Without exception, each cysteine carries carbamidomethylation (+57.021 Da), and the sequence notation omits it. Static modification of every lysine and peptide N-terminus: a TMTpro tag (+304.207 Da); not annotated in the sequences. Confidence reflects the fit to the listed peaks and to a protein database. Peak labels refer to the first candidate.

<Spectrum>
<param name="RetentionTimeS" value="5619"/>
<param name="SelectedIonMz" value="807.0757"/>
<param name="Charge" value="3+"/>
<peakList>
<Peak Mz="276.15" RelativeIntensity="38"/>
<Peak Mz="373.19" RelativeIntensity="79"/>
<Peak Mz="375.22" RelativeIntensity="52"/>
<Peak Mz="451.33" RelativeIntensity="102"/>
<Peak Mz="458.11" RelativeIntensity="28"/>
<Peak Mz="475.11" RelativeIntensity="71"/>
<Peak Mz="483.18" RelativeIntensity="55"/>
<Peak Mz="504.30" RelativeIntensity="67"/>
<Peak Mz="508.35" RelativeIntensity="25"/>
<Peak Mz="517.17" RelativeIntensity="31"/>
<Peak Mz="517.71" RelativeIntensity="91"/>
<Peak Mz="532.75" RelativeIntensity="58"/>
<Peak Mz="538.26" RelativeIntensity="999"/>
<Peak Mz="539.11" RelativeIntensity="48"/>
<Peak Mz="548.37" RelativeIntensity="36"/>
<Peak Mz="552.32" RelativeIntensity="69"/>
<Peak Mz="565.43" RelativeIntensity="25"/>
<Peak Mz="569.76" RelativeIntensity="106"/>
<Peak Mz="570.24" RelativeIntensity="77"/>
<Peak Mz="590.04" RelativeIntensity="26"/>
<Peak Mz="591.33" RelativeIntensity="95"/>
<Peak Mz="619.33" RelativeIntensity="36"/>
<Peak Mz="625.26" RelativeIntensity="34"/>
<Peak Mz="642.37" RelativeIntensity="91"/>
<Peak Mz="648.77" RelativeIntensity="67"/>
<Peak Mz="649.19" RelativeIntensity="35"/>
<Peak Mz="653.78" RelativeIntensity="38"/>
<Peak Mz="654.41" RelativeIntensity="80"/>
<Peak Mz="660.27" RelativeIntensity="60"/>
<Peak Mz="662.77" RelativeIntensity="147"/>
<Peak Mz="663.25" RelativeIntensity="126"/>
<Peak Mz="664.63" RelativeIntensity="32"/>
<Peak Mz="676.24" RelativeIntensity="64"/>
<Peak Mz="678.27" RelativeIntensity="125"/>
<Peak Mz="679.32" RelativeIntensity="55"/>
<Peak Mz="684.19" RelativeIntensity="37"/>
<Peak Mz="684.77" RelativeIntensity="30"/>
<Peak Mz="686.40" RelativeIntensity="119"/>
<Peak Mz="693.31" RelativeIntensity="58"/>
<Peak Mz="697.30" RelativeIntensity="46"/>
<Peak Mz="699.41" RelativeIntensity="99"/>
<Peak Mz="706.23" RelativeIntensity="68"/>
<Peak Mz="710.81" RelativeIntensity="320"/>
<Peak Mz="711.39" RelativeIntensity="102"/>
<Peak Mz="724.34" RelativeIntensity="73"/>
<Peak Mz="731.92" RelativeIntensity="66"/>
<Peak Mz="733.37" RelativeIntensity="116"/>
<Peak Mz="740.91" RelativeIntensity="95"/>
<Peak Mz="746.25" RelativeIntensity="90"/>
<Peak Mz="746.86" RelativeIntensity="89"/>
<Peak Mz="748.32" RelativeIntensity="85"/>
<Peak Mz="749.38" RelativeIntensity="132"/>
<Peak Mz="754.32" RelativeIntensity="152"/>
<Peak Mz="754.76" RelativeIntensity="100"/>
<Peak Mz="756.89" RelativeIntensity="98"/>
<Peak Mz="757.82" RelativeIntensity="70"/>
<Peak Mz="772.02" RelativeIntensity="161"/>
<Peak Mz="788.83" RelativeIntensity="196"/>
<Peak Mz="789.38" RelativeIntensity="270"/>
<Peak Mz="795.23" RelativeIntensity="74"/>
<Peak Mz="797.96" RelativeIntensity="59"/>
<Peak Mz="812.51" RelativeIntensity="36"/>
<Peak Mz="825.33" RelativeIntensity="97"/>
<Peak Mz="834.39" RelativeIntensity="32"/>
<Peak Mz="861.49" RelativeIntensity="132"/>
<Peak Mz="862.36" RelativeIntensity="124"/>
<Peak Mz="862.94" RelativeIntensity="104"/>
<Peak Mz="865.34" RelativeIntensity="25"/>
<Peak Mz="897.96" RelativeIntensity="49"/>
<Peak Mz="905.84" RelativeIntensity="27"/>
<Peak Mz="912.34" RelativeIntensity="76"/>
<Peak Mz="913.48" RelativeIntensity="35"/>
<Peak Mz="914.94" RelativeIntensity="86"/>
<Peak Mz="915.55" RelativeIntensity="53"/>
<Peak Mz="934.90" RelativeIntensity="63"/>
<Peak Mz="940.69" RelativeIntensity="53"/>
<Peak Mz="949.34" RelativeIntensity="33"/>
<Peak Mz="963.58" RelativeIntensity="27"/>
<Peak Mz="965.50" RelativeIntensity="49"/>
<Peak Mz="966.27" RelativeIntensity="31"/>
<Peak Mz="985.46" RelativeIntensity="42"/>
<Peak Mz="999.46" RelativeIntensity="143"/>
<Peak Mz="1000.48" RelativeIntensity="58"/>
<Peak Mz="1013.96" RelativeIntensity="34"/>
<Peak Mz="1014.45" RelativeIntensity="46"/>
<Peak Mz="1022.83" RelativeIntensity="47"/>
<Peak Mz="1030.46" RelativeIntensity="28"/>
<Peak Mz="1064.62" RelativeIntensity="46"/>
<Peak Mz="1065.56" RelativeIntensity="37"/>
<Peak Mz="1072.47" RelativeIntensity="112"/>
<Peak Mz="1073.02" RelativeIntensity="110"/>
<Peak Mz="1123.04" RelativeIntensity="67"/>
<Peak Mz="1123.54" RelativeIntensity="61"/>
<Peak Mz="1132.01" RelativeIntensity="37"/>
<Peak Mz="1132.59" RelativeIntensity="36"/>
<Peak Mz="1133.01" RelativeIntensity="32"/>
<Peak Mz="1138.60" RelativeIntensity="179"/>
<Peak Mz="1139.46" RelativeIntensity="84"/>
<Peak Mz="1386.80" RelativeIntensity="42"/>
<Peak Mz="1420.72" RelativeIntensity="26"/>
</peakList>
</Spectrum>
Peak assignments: 276.15: y2 +TR, 375.22: y3 +V, 504.30: y4 +E, 678.27: y6 +SS, 825.33: y7 +F, 912.34: y8 +S, 999.46: y9 +S, 619.33: b3 +NTV, 733.37: b4 +N, 834.39: b5 +T, 965.50: b6 +M, 1064.62: b7 +V, 654.41: b9^2 +DQ, 1420.72: b10 +L, 710.81: b10^2, 754.32: b11^2 +S, 914.94: b14^2 +SFS, 1072.47: b17^2 +SEV, 660.27: y6-H2O, 788.83: b12-H2O^2, 591.33: y5 or a3, 679.32: y6 13C, 913.48: y8 13C, 1000.48: y9 13C, 1065.56: b7 13C
Potential peptides: {"NTVNTMVDQLSSFSSEVTR": "90%"}
Modifications: only the fixed ones; Molecular formula: C95[13C]7H168N26[15N]2O37S; Mass error: +1.3 ppm; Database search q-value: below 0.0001

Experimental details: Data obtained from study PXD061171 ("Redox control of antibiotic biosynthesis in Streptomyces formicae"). Source species: Streptomyces formicae. Sample details: material: whole-cell biomass; medium: SFM agar; time: 5 days growth. Digest: trypsin. Tandem mass spectra were obtained on Orbitrap Eclipse by means of CID fragmentation. MS2 resolution: low (0.5 m/z tolerance).